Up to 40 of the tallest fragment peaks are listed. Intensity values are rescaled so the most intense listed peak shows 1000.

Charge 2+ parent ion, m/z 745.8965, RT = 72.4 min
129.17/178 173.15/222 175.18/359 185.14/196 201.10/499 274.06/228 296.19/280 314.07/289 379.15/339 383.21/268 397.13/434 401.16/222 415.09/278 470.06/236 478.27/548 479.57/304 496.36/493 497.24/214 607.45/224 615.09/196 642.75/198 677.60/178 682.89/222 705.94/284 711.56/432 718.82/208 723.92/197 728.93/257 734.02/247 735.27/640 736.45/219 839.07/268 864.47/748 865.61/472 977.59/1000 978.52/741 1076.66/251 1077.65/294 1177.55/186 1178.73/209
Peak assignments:
175.18	y1
274.06	y2
478.27	y4
607.45	y5
735.27	y6
864.47	y7
977.59	y8
1076.66	y9
1177.55	y10
201.10	b2
314.07	b3
415.09	b4
296.19	b3-H2O
397.13	b4-H2O
496.36	b5-H2O
173.15	a2
497.24	b5-H2O M+1
736.45	y6 M+1
865.61	y7 M+1
978.52	y8 M+1
Interpretation: EALTVLEQEGFVR, near certain
Modifications: none | Calculated mass: 1489.7777 Da | Mass error: +0.5 ppm | Matched intensity: 63% | Precursor neutral mass: 1489.778 Da

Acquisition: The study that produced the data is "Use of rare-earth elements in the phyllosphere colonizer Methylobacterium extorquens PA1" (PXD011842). The sample was obtained from Methylorubrum extorquens PA1. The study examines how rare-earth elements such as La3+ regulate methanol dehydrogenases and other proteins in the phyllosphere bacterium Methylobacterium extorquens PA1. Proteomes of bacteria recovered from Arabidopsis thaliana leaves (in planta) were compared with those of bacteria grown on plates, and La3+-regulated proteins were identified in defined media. Experimental condition: strain: PA1; material: bacterial cells; setting: in planta (Arabidopsis thaliana phyllosphere). The proteins were cleaved with trypsin. Data were collected with HCD fragmentation on Orbitrap Fusion. MS2 resolution: low (0.5 m/z tolerance).